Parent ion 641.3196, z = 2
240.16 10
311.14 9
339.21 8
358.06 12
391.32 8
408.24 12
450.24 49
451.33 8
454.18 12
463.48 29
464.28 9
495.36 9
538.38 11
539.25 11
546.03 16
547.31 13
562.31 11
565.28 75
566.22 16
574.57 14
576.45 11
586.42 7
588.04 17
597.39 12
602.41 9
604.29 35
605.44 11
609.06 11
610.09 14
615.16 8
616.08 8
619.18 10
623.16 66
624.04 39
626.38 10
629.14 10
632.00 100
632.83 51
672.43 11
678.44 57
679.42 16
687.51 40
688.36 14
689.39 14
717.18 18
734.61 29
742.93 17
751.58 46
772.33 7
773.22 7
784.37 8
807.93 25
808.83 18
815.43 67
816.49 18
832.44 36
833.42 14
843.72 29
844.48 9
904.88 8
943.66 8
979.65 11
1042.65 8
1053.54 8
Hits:
1. (-17.03)-QQVQHIDFQR (very high, 99%)
Modifications: cyclisation to pyroglutamate on the N-terminus
Molecular formula: C56H84N18O17
Monoisotopic mass: 1280.6262 Da
Intensity explained: 43%
Bonds covered: 6 of 9
Order taken from the database: Q1-Q2, F8-R10
Fragment assignments:
y3	450.24
y4	565.28
y5	678.44
y6	815.43
y7	943.66
y8	1042.65
b2	240.16
b3	339.21
b5	604.29
b7	832.44
y4-H2O	547.31
a3	311.14
a6	689.39
prec-H2O(2+)	632.00
y3 13C	451.33
y4 13C	566.22
b5 13C	605.44
y5 13C	679.42
y6 13C	816.49
b7 13C	833.42

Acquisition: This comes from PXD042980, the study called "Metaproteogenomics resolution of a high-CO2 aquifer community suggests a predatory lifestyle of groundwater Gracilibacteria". Filter protein extraction (SDS, sonication, TCA precipitation), SDS-PAGE with ten gel slices per lane, in-gel trypsin digestion; C18 nanoLC (82 min gradient) on LTQ Orbitrap Elite, CID top 20 DDA. Conditions of this sample: organism: groundwater microbial community; material: filtered groundwater biomass; setting: high-CO2 cold-water geyser groundwater; extract: SDS protein extract, in-gel tryptic digest. Proteins were digested with trypsin. Peptides were fragmented with CID and the spectra were recorded on LTQ Orbitrap Elite. The fragment scans are low resolution (about ±0.5 m/z).